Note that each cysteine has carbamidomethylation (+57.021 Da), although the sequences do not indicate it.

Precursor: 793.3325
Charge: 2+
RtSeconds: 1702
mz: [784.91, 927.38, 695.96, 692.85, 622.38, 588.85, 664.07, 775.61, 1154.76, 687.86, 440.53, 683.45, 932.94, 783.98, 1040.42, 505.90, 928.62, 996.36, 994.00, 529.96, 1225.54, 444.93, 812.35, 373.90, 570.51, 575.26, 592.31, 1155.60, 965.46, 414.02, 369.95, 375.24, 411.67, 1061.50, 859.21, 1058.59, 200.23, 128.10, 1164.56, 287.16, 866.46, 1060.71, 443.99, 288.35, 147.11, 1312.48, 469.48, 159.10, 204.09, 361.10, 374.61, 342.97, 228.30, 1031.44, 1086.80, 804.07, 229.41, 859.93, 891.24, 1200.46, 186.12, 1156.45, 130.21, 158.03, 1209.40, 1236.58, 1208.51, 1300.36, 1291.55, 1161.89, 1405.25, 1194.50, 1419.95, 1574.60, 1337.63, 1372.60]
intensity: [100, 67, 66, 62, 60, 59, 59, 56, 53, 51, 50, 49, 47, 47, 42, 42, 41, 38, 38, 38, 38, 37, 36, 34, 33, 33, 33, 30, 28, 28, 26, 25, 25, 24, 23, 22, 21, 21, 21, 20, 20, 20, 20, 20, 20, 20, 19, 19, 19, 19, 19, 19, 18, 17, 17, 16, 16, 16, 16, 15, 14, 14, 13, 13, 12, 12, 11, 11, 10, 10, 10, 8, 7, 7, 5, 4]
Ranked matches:
  SDASANLDEHTASHM 0.99
Modifications: none; Monoisotopic mass: 1584.6474 Da; Share of listed intensity explained: 16%; Bonds covered: 7 of 14; Protein: Apolipoprotein Bb, tandem duplicate 1 isoform X1 (apobb.1, A0A8M2B7H0); Taxon: Danio rerio; Peptide ends: one end was not made by the enzyme
Interpreted peaks:
287.16 → y2
361.10 → b4
414.02 → b5-H2O
683.45 → y6
812.35 → y7
927.38 → y8
1040.42 → y9
1194.50 → b12-H2O
1208.51 → y11-NH3
1225.54 → y11
1312.48 → y12

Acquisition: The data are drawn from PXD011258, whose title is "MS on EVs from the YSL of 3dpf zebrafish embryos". The sample is from Danio rerio. Experimental condition: material: extracellular vesicles. Digestion: trypsin. Run on LTQ Orbitrap, fragmented with HCD. Fragment m/z values are accurate only to about 0.5.